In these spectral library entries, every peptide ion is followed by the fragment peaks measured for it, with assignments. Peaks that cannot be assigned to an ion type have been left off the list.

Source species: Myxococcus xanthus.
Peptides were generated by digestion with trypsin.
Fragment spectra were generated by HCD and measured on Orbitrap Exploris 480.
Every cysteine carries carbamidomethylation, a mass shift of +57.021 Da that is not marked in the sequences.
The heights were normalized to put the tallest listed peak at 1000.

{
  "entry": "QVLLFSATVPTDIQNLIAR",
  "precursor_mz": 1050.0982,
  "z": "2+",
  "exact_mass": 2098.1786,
  "mzs": [323.208, 324.194, 341.218, 359.241, 412.253, 436.293, 437.274, 454.302, 584.347, 601.365, 671.365, 714.421, 759.434, 827.510, 842.477, 860.484, 941.540, 1041.084, 1041.592, 1140.635, 1239.711, 1340.759, 1411.781, 1498.824, 1627.876, 1645.901, 1758.971, 1872.068],
  "intensities": [30, 28, 143, 20, 29, 34, 50, 98, 50, 34, 21, 38, 27, 75, 56, 30, 40, 34, 69, 1000, 130, 189, 104, 260, 22, 177, 78, 25],
  "assignment": ["b3-H2O", "b3-NH3", "b3", "y3", "int. NLIA", "b4-H2O", "b4-NH3", "b4", "b5-NH3", "b5", "b6-NH3", "y6", "b7", "y7", "b8-H2O", "b8", "b9-H2O", "precursor-H2O++", "precursor-NH3++", "y10", "y11", "y12", "y13", "y14", "b15", "y15", "y16", "y17"]
}
Estimated confidence: very strong

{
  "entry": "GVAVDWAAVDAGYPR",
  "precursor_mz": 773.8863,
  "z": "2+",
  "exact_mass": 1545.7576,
  "mzs": [255.146, 272.172, 286.139, 299.208, 327.204, 343.161, 373.151, 424.218, 435.234, 442.231, 444.189, 472.221, 492.256, 563.294, 628.308, 678.321, 699.344, 765.380, 770.387, 777.388, 848.426, 919.463, 1105.544, 1220.570, 1319.646, 1390.672],
  "intensities": [65, 218, 178, 130, 105, 95, 53, 58, 68, 90, 44, 61, 113, 427, 84, 396, 90, 54, 68, 428, 868, 929, 635, 1000, 169, 73],
  "assignment": ["y2-NH3", "y2", "int. AVD", "a4", "b4", "int. VDAG", "int. DWA", "b5-H2O", "y3", "b5", "int. DWAA", "int. AVDW", "y4", "y5", "b6", "y6", "b7", "precursor-NH3++", "b8", "y7", "y8", "y9", "y10", "y11", "y12", "y13"]
}
Estimated confidence: very strong

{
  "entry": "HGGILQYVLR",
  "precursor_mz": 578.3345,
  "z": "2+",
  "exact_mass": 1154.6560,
  "mzs": [252.109, 337.197, 365.194, 478.282, 569.331, 606.333, 791.485, 961.587, 1018.604],
  "intensities": [95, 70, 180, 72, 267, 93, 302, 395, 1000],
  "assignment": ["b3", "a4", "b4", "b5", "precursor-H2O++", "b6", "y6", "y8", "y9"]
}
Estimated confidence: very strong

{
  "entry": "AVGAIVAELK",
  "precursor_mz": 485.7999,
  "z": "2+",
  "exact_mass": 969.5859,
  "mzs": [260.197, 271.176, 299.172, 300.153, 336.719, 341.218, 371.233, 384.262, 389.240, 412.257, 413.239, 460.277, 559.344, 672.429, 743.471, 800.487, 899.552],
  "intensities": [90, 55, 79, 42, 15, 35, 38, 26, 47, 51, 42, 134, 203, 186, 68, 1000, 18],
  "assignment": ["y2", "a4", "b4", "int. VAE", "y6++", "int. VGAI", "y3-H2O", "a5", "y3", "b5", "int. IVAE", "y4", "y5", "y6", "y7", "y8", "y9"]
}
Estimated confidence: very strong

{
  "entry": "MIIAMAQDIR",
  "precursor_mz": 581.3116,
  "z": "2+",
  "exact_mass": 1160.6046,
  "mzs": [288.203, 315.131, 316.169, 358.217, 367.190, 403.232, 429.252, 506.788, 531.289, 572.302, 602.324, 733.367, 787.377, 804.404, 917.487, 1030.565],
  "intensities": [407, 25, 65, 129, 26, 58, 56, 23, 153, 25, 340, 576, 35, 1000, 987, 84],
  "assignment": ["y2", "int. AQD", "int. IAM", "b3", "y6++", "y3", "b4", "y9-H2O++", "y4", "precursor-H2O++", "y5", "y6", "y7-NH3", "y7", "y8", "y9"]
}
Estimated confidence: very strong

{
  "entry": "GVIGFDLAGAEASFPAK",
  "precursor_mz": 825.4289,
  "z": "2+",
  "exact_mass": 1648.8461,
  "mzs": [270.182, 299.209, 315.203, 320.125, 327.203, 433.208, 446.276, 462.272, 474.270, 549.303, 571.288, 589.298, 620.339, 684.370, 702.377, 738.378, 749.386, 820.419, 877.441, 948.478, 1061.564, 1176.589, 1323.661, 1380.679, 1493.755],
  "intensities": [170, 82, 753, 153, 193, 308, 131, 208, 53, 148, 83, 126, 189, 64, 52, 52, 191, 197, 1000, 910, 345, 593, 198, 540, 59],
  "assignment": ["b3", "a4", "y3", "int. GFD", "b4", "int. IGFD", "a5", "y4", "b5", "y5", "b6-H2O", "b6", "y6", "b7-H2O", "b7", "y15-H2O++", "y7", "y8", "y9", "y10", "y11", "y12", "y13", "y14", "y15"]
}
Estimated confidence: very strong